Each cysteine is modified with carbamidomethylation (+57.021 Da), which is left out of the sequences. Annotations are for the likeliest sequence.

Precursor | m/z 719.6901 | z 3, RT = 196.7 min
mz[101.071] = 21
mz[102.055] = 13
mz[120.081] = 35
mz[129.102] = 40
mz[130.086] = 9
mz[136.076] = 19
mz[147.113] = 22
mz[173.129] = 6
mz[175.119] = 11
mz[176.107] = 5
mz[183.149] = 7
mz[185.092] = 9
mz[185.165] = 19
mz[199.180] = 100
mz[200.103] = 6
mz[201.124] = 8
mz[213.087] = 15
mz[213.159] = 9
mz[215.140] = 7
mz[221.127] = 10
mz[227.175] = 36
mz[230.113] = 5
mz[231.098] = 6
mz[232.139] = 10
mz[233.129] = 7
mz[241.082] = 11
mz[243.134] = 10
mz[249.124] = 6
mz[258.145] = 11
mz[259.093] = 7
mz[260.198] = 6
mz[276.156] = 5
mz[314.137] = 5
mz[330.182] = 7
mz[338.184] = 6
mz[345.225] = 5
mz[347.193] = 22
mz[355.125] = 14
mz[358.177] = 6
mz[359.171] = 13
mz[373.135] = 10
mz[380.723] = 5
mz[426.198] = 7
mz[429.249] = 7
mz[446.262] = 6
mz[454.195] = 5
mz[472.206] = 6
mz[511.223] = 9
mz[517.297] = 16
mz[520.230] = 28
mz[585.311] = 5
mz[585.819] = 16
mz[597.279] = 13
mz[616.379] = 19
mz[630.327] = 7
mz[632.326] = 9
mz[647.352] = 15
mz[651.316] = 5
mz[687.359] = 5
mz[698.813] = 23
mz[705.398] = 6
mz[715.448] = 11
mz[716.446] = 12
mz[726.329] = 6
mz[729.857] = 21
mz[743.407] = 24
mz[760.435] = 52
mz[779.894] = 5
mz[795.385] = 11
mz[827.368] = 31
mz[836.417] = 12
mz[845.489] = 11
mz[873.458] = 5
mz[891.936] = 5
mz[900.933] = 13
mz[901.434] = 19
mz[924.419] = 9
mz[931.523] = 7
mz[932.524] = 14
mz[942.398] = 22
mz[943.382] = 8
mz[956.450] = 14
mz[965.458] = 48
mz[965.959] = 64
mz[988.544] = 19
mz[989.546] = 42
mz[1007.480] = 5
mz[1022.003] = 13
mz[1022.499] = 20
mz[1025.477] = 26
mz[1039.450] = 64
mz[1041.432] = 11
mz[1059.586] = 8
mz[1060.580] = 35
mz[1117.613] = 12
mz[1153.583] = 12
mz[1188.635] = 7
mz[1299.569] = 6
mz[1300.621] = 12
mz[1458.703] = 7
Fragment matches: 147.113 y1 | 276.156 y2 | 347.193 y3 | 446.262 y4 | 517.297 y5 | 632.326 y6 | 795.385 y7 | 924.419 y8 | 1025.477 y9 | 1153.583 y10 | 1300.621 y11 | 1458.703 y13 | 729.857 y13²⁺ | 901.434 y16²⁺ | 965.959 y17²⁺ | 1022.499 y18²⁺ | 227.175 b2 | 129.102 y1-H2O | 130.086 y1-NH3 | 258.145 y2-H2O | 1007.480 y9-H2O | 199.180 a2 | 102.055 immonium E | 120.081 immonium F | 136.076 immonium Y
Match: LLEEN(+0.98)VSAFKTEYDAVAEK
Estimated confidence: 70%
Other contenders: LLEENVSAFKTEYDAVAEK selected as M+1 (25%)
Observed mass: 2156.048 Da

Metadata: The sample comes from Homo sapiens. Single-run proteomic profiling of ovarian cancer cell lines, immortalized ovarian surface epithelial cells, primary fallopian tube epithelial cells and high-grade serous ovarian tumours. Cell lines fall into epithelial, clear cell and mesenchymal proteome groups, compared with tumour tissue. Sample conditions: material: cell line; strain: PEO1. The peptides come from proteins digested with trypsin. Fragment ions were generated by HCD.